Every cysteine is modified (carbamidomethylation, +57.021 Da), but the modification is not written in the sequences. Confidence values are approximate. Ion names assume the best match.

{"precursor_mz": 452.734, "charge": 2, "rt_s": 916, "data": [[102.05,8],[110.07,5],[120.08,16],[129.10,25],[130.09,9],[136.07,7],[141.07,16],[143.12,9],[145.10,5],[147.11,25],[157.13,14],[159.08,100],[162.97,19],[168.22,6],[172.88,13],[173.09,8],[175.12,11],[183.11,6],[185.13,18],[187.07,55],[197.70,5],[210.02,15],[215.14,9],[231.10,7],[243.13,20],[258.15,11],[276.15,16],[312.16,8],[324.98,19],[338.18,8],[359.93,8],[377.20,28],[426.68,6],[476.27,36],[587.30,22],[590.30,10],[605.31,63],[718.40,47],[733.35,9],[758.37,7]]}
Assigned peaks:
147.11,y1
276.15,y2
377.20,y3
476.27,y4
605.31,y5
718.40,y6
187.07,b2
129.10,y1-H2O
130.09,y1-NH3
258.15,y2-H2O
587.30,y5-H2O
159.08,a2
157.13,int(AL-CO)
185.13,int(AL)
215.14,int(LE-CO)
231.10,int(TE)
243.13,int(LE)
102.05,Imm-E
Match: DALEVTEK
Chance of being right: 0.99
Modifications: none | Chemical formula: C38H65N9O16 | Share of listed intensity explained: 71% | Bonds covered: 6 of 7 | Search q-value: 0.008

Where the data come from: The specimen is from Xenopus laevis. Recorded for this sample: material: egg extract replicating chromatin; fraction: band 06. The proteins had been digested by trypsin. Note that the instrument was Orbitrap Fusion Lumos.